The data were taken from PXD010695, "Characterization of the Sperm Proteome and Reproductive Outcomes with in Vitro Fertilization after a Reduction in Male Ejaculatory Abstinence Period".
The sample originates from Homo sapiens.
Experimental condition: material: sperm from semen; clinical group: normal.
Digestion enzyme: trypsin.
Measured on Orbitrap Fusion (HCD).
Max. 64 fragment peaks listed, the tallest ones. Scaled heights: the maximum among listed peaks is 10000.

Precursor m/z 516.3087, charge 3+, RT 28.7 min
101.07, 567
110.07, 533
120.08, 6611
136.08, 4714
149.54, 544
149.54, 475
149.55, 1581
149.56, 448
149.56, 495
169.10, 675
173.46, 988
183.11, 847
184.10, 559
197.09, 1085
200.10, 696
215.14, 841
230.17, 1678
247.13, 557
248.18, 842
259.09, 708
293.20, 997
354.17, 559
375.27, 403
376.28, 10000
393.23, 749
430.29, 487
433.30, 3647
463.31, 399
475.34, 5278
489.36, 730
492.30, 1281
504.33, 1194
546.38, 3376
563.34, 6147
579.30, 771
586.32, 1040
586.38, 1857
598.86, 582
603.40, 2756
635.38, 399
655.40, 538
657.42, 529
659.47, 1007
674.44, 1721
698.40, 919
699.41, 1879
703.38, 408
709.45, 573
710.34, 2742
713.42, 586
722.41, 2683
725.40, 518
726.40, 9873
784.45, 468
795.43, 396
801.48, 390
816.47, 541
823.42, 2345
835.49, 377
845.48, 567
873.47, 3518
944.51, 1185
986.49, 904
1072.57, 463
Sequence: [+229.1629]-YVAYFAQVK[+229.1629], probability 0.99
PTMs: a TMT 6/10/11-plex tag on the N-terminus and a TMT 6/10/11-plex tag on K9; Elemental formula: C70[13C]8H117N13[15N]2O17; Precursor error: +5.3 ppm; Matched intensity: 59%; Bonds covered: 8 of 8; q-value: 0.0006; Protein's organism: Homo sapiens; Stretches of unproven order: none
Fragment assignments: 376.28 (y1); 475.34 (y2); 603.40 (y3); 674.44 (y4); 393.23 (b1); 492.30 (b2); 563.34 (b3); 726.40 (b4); 873.47 (b5); 944.51 (b6); 1072.57 (b7); 586.38 (y3-NH3); 657.42 (y4-NH3); 698.40 (a4); 845.48 (a5); 200.10 (internal-AQ); 101.07 (imm Q); 120.08 (imm F); 136.08 (imm Y); 230.17 (intact tag)